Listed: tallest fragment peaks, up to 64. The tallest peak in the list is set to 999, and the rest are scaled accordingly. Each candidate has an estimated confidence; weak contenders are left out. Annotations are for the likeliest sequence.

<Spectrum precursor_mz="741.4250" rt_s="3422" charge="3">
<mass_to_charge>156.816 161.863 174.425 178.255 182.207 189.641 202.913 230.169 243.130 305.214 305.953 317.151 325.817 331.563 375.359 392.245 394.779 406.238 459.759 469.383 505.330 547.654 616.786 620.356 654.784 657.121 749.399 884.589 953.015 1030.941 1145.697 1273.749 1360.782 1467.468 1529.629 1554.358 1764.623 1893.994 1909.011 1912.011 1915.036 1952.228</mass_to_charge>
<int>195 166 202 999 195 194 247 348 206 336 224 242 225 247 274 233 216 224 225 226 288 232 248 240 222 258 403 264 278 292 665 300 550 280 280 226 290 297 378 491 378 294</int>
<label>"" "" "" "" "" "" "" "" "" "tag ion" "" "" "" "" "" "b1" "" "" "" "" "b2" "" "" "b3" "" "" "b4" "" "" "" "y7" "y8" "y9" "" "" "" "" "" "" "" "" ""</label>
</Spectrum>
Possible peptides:
1) (tmtpro)-SLDEISQPAQELK(tmtpro)R: 99%
Molecular formula: C84[13C]14H166N22[15N]4O31 | Calculated monoisotopic mass: 2221.2563 Da | Matched intensity: 24% | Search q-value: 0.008 | Protein match: Collagen alpha-3(VI) chain (COL6A3, P12111) | Protein positions: 561-574 | Observed mass: 2221.253 Da

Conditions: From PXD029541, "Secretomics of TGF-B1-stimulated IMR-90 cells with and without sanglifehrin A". Species of origin: Homo sapiens. Recorded for this sample: strain: IMR-90; material: lung fibroblast culture supernatant (secretome); method: TMT multiplexed, Orbitrap Fusion Lumos; extract: tryptic peptides. The protease here was trypsin.